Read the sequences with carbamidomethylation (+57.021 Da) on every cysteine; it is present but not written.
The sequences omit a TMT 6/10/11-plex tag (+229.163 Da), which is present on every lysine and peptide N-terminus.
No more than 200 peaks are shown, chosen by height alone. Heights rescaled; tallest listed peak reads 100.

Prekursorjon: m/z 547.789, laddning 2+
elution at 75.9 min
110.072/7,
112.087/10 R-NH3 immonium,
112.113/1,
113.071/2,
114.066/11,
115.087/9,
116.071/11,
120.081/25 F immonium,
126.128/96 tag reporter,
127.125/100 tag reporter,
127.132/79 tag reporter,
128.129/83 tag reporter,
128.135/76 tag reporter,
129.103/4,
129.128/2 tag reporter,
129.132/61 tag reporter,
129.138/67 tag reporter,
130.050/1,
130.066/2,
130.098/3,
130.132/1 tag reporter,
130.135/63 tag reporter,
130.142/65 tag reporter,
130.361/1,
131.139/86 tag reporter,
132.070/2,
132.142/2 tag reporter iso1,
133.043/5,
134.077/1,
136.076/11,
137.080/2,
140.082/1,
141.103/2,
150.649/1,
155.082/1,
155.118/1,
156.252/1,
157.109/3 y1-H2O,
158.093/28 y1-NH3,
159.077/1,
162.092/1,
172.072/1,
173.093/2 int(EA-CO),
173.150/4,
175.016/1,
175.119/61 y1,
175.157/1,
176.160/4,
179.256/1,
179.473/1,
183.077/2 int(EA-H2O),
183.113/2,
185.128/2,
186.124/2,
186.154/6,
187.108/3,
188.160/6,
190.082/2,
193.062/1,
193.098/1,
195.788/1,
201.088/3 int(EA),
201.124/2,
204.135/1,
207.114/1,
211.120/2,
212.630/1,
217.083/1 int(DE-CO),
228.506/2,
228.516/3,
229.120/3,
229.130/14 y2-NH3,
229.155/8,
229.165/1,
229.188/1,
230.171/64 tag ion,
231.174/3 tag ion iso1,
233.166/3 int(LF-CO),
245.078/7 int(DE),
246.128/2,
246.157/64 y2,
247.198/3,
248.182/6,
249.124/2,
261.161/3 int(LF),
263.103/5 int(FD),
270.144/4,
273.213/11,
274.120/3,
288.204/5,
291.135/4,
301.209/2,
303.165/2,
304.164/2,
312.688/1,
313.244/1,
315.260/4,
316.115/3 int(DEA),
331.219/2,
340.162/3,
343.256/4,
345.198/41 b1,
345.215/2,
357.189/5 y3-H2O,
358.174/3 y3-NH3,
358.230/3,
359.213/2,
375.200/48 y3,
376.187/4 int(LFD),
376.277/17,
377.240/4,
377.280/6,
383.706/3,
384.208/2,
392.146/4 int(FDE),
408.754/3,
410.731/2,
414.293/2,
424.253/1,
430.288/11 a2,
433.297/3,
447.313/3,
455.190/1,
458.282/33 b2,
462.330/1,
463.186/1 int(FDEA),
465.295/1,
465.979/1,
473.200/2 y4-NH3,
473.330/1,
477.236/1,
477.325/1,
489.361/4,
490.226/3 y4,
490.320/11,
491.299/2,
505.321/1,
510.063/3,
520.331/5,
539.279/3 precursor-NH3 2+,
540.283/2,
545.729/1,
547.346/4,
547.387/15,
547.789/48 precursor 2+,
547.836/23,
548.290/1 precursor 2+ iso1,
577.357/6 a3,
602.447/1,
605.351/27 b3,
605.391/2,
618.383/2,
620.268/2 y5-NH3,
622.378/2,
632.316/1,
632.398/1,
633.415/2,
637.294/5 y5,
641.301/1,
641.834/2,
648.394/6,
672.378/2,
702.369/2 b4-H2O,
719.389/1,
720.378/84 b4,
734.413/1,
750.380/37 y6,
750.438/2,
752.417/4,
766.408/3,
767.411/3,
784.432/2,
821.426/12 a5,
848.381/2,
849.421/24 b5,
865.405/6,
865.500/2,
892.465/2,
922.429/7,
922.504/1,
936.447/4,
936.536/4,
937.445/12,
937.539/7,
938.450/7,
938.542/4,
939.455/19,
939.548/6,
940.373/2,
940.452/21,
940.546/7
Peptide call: DLFDEAR
Reliability: 99%
Elemental formula: C45[13C]4H76N11[15N]O16
Theoretical neutral mass: 1093.5607 Da
Explained intensity: 75%
Backbone bonds with an ion: 6 of 6
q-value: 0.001
Protein match: Ribosome biogenesis ATPase RIX7 (RIX7, Q07844)
Protein's organism: Saccharomyces cerevisiae
Order not fixed by the main ion series: none

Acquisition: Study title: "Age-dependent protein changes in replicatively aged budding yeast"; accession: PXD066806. The material is from Saccharomyces cerevisiae. The study asks which nuclear proteins change in abundance in the earliest stages of replicative aging in budding yeast. Nuclei from young daughter cells (about 0-2 generations) and moderately aged mother cells (about 6-7 generations) from mini-chemostat aging devices were compared by TMT proteomics, with 5 biological replicates per group multiplexed together. Sample conditions: strain: BY4743 (diploid); material: isolated nuclei. The enzyme used for digestion was trypsin. Instrument for these spectra: Q Exactive.